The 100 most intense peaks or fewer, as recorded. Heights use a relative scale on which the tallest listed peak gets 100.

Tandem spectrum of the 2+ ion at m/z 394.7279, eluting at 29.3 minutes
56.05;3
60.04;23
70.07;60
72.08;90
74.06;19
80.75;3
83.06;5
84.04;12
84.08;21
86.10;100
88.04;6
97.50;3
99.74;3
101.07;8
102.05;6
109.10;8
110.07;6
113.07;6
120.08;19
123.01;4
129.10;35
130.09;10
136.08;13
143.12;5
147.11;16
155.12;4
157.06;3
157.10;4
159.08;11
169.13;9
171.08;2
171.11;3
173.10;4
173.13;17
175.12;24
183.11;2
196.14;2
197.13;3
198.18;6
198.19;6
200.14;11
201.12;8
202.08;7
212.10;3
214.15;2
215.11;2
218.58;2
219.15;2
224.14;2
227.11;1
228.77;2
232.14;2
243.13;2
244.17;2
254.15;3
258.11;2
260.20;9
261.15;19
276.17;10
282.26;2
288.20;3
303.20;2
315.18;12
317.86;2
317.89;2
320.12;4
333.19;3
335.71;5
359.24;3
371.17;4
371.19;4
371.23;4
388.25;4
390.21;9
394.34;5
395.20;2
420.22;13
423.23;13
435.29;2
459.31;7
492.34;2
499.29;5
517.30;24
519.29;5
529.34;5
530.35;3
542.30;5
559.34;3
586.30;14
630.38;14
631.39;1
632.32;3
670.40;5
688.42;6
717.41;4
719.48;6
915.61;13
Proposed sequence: ASLEQLK
Confidence in the match: 0.99
PTMs: none
Formula: C34H61N9O12
Calculated mass: 787.4440 Da
Explained intensity: 35%
Backbone bonds with an ion: 6 of 6
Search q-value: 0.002
Protein: Acetyl-CoA hydrolase (G4V5J1)
Residues: 471-477
Protein's organism: Schistosoma mansoni
Order not shown by the fragments: none
Identified fragments:
- immonium S, 60.04
- immonium E-H2O, 84.04
- immonium K-NH3, 84.08
- immonium L/I, 86.10
- immonium Q, 101.07
- immonium E, 102.05
- y1-H2O+, 129.10
- y1-NH3+, 130.09
- y1+, 147.11
- b2+, 159.08
- a3+, 244.17
- b3-H2O+, 254.15
- y2+, 260.20
- LEQ internal, 371.19
- y3-NH3+, 371.23
- y3+, 388.25
- y4-H2O+, 499.29
- y4+, 517.30
- y5+, 630.38
- y5+ 13C, 631.39
- y6+, 717.41

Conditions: The sample comes from Schistosoma mansoni. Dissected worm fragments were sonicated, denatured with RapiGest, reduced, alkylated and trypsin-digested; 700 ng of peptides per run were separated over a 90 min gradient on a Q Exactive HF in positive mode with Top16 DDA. Recorded for this sample: material: esophageal fragment of adult worm; time: adult, 45 days after mouse infection. Cleaved with trypsin. The instrument in this experiment was Q Exactive HF.